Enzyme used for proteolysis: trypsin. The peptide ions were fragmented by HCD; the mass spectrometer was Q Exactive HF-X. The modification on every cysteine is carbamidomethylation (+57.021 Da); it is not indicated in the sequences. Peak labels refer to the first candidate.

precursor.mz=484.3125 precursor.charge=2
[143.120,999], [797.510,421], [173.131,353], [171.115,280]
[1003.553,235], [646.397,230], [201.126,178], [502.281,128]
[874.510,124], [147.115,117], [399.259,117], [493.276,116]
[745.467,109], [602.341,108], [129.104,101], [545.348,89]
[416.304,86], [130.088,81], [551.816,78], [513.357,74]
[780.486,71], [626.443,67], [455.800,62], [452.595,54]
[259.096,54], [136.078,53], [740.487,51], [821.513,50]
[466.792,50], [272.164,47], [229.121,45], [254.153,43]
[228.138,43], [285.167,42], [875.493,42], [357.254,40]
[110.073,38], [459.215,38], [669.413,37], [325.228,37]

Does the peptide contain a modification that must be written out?
The answer is no.

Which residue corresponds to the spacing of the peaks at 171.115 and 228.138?
The separation is 57.023, consistent with glycine (G) at residue mass 57.021.

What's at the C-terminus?
Residue: lysine (K).

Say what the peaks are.
147.115: y1 +K; 357.254: y3 +PL; 513.357: y4 +R; 626.443: y5 +I; 740.487: y6 +N; 797.510: y7 +G; 399.259: y7++; 455.800: y8++ +L; 171.115: b2 +GL; 228.138: b3 +G; 821.513: b8; 129.104: y1-H2O; 130.088: y1-NH3; 780.486: y7-NH3; 143.120: a2

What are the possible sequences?
GLGNIRPLK
Reliability: 0.99
Lower-ranked matches: none close

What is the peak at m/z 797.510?
For m/z 797.510, the assignment is y7: the last 7 residues (GNIRPLK), charge 1+.

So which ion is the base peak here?
Peak at m/z 143.120, assigned a2: the first 2 residues (GL), charge 1+, minus CO.